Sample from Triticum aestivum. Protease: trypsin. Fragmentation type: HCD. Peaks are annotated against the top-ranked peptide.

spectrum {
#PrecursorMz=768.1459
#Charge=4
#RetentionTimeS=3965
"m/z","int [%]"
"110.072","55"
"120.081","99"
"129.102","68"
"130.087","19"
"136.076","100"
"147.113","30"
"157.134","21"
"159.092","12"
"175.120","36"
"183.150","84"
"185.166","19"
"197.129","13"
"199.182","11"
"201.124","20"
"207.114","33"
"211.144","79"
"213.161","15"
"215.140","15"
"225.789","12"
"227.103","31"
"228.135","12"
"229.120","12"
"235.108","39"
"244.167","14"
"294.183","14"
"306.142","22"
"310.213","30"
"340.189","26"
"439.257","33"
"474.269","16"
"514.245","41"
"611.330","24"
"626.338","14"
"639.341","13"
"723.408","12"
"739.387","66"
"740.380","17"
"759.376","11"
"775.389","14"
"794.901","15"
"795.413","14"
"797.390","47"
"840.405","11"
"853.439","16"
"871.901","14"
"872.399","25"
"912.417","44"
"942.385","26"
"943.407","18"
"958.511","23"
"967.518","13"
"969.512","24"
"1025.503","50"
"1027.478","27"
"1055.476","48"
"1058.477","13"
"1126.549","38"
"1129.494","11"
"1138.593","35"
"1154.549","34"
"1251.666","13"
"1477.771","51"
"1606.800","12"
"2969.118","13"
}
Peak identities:
110.072: H immonium
136.076: Y immonium
175.120: y1
183.150: int. PI-CO
185.166: int. LV-CO
197.129: int. VP
201.124: int. IS
207.114: a2
211.144: int. PI
213.161: int. LV
227.103: int. EP
229.120: y4-NH3^2
235.108: b2
306.142: b3
310.213: int. LVP
340.189: int. PEI
439.257: int. PIVE
474.269: y4
611.330: y5
626.338: y11^2
639.341: y17^3
739.387: y13^2
740.380: y6
794.901: y14-H2O^2
797.390: y7
853.439: y15^2
912.417: y8
942.385: b9
958.511: y17^2
969.512: y27^3
1025.503: y9
1027.478: a10
1055.476: b10
1126.549: a11
1138.593: y10
1154.549: b11
1251.666: y11
1477.771: y13
1606.800: y14
Top hit: YAAISQDNGLVPIVEPEILLDGEHGIER plus a sodium ion in place of a proton (+21.982 Da), site not determined
Assignment confidence: 0.90